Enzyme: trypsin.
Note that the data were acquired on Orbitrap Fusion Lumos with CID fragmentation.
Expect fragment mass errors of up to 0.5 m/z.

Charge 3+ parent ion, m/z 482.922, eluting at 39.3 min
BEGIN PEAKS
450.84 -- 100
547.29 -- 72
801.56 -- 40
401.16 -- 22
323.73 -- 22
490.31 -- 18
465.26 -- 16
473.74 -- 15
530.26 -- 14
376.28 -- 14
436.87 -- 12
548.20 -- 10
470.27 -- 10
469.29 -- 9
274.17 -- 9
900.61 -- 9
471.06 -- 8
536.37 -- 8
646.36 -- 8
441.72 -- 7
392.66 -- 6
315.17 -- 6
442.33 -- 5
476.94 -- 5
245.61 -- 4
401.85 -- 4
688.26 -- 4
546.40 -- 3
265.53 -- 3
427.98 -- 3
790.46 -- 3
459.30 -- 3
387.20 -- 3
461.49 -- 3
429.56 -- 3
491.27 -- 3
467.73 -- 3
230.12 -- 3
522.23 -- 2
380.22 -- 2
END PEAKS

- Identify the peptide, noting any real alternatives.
  SHGQDYLVGNK(+229.16) - 99%

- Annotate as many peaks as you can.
  376.28 = y1 | 490.31 = y2 | 547.29 = y3 | 274.17 = y3++ | 646.36 = y4 | 323.73 = y4++ | 380.22 = y5++ | 688.26 = b6 | 801.56 = b7 | 401.16 = b7++ | 900.61 = b8 | 450.84 = b8++ | 536.37 = b10++ | 530.26 = y3-NH3 | 441.72 = b8-H2O++ | 470.27 = b9-H2O++ | 491.27 = y2 iso1 | 548.20 = y3 iso1

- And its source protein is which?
  Glutathione S-transferase A1 (GSTA1, P08263), residues 142 to 152 (other genes whose proteins hold it: 2).

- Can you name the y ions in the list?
  y1, y2, y3, y4 and y5.

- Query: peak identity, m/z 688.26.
  The peak at m/z 688.26 belongs to b6, i.e. the first 6 residues (SHGQDY), charge 1+.